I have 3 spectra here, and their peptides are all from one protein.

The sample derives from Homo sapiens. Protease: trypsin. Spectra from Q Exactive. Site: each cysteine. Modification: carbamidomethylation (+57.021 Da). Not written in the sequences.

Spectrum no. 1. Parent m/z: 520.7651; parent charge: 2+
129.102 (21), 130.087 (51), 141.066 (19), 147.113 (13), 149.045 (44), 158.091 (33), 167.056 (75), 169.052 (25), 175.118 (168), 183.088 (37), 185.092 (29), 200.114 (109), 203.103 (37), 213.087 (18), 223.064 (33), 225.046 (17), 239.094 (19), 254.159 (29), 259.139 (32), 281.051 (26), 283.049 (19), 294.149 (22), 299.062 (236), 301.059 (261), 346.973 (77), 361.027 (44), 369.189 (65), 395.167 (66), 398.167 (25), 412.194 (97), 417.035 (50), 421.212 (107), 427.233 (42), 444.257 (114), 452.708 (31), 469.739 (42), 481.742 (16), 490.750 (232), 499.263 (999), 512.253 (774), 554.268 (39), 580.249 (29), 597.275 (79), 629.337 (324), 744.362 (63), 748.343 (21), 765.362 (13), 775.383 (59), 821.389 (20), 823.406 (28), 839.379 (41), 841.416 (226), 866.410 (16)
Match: (+43.01)-RPDGQPATR (strong)
Ions assigned: 158.091 y1-NH3+ | 175.118 y1+ | 185.092 int(PD-CO) | 200.114 b1+ | 213.087 int(PD) | 259.139 y2-NH3+ | 395.167 b3-NH3+ | 398.167 int(PDGQ) | 412.194 b3+ | 421.212 y8++ | 427.233 y4-NH3+ | 444.257 y4+ | 512.253 parent-NH3++ | 580.249 b5-NH3+ | 597.275 b5+ | 629.337 y6+ | 744.362 y7+ | 748.343 b7-NH3+ | 765.362 b7+ | 823.406 y8-H2O+ | 841.416 y8+ | 866.410 b8+

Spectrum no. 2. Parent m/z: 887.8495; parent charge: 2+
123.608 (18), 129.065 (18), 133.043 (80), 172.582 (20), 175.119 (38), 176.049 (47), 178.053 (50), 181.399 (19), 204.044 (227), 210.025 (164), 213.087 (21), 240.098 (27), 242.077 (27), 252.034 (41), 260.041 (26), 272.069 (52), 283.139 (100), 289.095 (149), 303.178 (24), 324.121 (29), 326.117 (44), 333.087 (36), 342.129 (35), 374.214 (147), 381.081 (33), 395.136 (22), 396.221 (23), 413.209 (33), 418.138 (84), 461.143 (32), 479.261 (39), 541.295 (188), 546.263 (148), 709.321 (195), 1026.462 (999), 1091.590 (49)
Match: (+43.01)-CEQCQPGYYGDAQR (strong)
Ions assigned: 133.043 C(cam) immonium | 175.119 y1+ | 176.049 a1+ | 204.044 b1+ | 283.139 int(QPG) | 289.095 int(QC) | 303.178 y2+ | 333.087 b2+ | 374.214 y3+ | 418.138 int(EQC) | 461.143 b3+ | 546.263 y5+ | 709.321 y6+ | 1026.462 y9+

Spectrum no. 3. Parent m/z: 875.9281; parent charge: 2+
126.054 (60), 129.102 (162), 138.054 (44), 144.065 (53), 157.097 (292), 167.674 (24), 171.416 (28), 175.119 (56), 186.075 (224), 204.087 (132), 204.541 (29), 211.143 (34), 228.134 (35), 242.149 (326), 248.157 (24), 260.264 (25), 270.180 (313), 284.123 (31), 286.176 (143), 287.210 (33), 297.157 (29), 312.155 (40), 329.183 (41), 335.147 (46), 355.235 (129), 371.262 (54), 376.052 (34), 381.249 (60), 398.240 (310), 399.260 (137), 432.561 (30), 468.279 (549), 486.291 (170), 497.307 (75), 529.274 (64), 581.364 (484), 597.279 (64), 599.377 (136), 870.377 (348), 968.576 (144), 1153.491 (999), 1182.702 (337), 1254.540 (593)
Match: (+43.01)-LLQVTPADSGEYVCR (strong)
Ions assigned: 129.102 a1+ | 157.097 b1+ | 175.119 y1+ | 228.134 int(QV) | 242.149 int(LQ) | 270.180 b2+ | 284.123 int(PAD) | 329.183 int(QVT) | 335.147 y2+ | 398.240 b3+ | 497.307 b4+ | 597.279 y4+ | 870.377 y7+ | 1153.491 y10+ | 1254.540 y11+

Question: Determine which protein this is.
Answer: Basement membrane-specific heparan sulfate proteoglycan core protein (HSPG2, P98160).